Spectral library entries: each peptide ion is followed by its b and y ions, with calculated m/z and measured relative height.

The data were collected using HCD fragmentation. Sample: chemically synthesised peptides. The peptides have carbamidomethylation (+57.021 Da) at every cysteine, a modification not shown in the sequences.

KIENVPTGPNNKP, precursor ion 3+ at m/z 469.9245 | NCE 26
116.071 52 y1
243.140 4 b4++
244.166 6 y2
285.156 21 y5++
313.666 11 y6++
341.200 3 b6++
371.229 4 b3
391.724 5 b7++
412.717 54 y8++
420.235 4 b8++
472.251 5 y4
485.272 31 b4
569.304 26 y5
584.340 100 b5
626.326 27 y6
727.373 22 y7
782.441 7 b7
824.426 23 y8
839.462 5 b8

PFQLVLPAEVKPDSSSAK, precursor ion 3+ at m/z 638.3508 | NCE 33
147.113 100 y1
245.128 40 b2
305.182 7 y3
373.187 32 b3
479.246 11 y5
486.271 31 b4
524.269 8 y10++
559.788 7 y11++
585.340 15 b5
608.314 58 y12++
664.856 29 y13++
691.326 50 y7
698.424 11 b6
714.391 45 y14++
770.933 8 y15++
819.421 20 y8
918.489 18 y9
1118.569 10 y11
1215.622 25 y12

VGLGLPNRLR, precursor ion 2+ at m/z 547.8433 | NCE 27
157.097 11 b2
175.119 100 y1
270.181 15 b3
288.203 13 y2
327.203 43 b4
328.204 41 y5++
384.746 6 y6++
413.256 16 y7++
440.287 34 b5
469.798 27 y8++
498.309 40 y9++
655.400 95 y5
807.484 22 b8
825.505 20 y7
920.568 66 b9
938.589 18 y8

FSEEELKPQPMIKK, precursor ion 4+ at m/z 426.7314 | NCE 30
147.113 65 y1
235.108 20 b2
275.208 45 y2
308.696 26 y5++
364.150 3 b3
388.292 38 y3
421.252 35 y7++
432.211 3 b7++
480.737 3 b8++
485.299 36 y8++
493.193 6 b4
519.332 21 y4
541.841 21 y9++
544.767 4 b9++
593.293 3 b10++
606.363 27 y10++
616.385 91 y5
622.235 6 b5
670.884 100 y11++
735.405 6 y12++
841.496 86 y7
863.415 4 b7
969.591 6 y8

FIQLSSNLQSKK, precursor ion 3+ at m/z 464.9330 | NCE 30
147.113 33 y1
261.160 39 b2
275.208 12 y2
359.216 8 y6++
362.240 39 y3
389.218 24 b3
402.732 25 y7++
446.248 60 y8++
490.298 30 y4
502.790 47 y9++
566.820 39 y10++
589.334 3 b5
603.382 28 y5
623.362 18 y11++
717.425 21 y6
804.457 26 y7
891.489 100 y8
1004.573 27 y9

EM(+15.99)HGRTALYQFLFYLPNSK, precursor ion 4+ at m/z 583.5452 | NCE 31
147.113 2 y1
223.124 2 y4++
234.145 6 y2
277.085 1 b2
279.666 1 y5++
348.188 5 y3
361.198 1 y6++
400.179 5 b7++
401.857 2 b10+++
414.144 1 b3
434.732 3 y7++
445.241 100 y4
450.880 1 b11+++
456.721 17 b8++
538.253 27 b9++
558.325 29 y5
602.282 98 b10++
675.817 45 b11++
710.369 1 y11++
721.388 33 y6
732.359 15 b12++
799.352 2 b7
805.893 4 b13++
868.456 38 y7
912.436 7 b8
981.540 4 y8
1075.499 8 b9
1128.609 1 y9
1203.557 5 b10
1350.626 1 b11

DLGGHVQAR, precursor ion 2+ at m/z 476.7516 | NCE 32
175.119 19 y1
229.118 13 b2
246.156 7 y2
286.140 4 b3
305.675 28 y5++
334.185 16 y6++
362.696 52 y7++
374.215 27 y3
419.238 22 y8++
473.283 49 y4
480.220 11 b5
579.289 3 b6
610.342 13 y5
667.363 15 y6
707.347 8 b7
724.385 100 y7